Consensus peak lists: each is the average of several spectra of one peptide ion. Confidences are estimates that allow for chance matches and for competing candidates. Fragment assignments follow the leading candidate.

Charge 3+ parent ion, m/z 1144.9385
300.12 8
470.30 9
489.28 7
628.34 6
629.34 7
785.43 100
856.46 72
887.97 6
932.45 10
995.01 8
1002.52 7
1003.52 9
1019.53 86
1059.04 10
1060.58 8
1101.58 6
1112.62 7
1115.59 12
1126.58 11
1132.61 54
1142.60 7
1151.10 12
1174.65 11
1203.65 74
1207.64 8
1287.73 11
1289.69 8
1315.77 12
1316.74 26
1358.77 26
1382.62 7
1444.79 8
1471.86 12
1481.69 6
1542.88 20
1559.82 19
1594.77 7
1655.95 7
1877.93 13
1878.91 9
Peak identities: 489.28 y4 | 785.43 y7 | 856.46 y8 | 1019.53 y9 | 1132.61 y10 | 1203.65 y11 | 1316.74 y12 | 1444.79 y13 | 1559.82 y14 | 470.30 b4 | 1315.77 b11 | 887.97 b15++ | 995.01 b17++ | 1059.04 b18++ | 1115.59 b19++ | 1151.10 b20++ | 1207.64 b21++ | 1142.60 b20-NH3++
Candidate sequences:
* KDLIKIENTFLSEDQVDQLALYAPQATVNR: 90%
Formula: C152H246N40O50 | Calculated mass: 3431.7936 Da

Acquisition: Sample from Escherichia coli. Acquired with HCD fragmentation.